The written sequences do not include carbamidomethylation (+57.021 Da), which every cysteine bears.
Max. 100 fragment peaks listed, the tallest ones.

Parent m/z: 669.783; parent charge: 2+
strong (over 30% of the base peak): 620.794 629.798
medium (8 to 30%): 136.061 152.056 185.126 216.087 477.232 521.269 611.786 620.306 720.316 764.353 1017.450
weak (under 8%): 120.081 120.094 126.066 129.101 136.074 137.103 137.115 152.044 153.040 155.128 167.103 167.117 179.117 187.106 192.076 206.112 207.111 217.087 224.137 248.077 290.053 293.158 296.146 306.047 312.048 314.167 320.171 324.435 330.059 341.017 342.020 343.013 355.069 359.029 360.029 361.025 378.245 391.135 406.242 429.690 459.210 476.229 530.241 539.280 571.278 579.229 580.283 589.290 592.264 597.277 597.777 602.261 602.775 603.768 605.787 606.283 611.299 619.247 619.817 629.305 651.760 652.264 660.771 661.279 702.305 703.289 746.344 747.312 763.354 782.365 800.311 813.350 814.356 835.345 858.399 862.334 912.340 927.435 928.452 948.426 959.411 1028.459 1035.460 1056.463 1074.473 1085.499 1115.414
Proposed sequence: GR(+10)S(ph)IDQDYER(+10)
Assignment confidence: almost certain, 99%
Also possible: nothing close
PTMs: a heavy SILAC label on R2, phosphorylation on S3 and a heavy SILAC label on R10
Formula: C38[13C]12H80N9[15N]8O23P
Bonds covered: 8 of 9
Organism: Homo sapiens
Peak assignments:
185.126	y1 +R(+10)
314.167	y2 +E
477.232	y3 +Y
592.264	y4 +D
720.316	y5 +Q
835.345	y6 +D
948.426	y7 +I
1115.414	y8 +S(ph)
224.137	b2 +GR(+10)
391.135	b3 +S(ph)
619.247	b5 +ID
747.312	b6 +Q
862.334	b7 +D
167.117	y1-H2O
702.305	y5-H2O
703.289	y5-NH3
1017.450	y8-H3PO4
207.111	b2-NH3
293.158	b3-H3PO4
406.242	b4-H3PO4
521.269	b5-H3PO4
764.353	b7-H3PO4
1056.463	b9-H3PO4
620.794	precursor-H3PO4++
660.771	precursor-H2O++
661.279	precursor-NH3++
136.074	Imm-Y

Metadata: Source species: Homo sapiens. The instrument used was Orbitrap Fusion.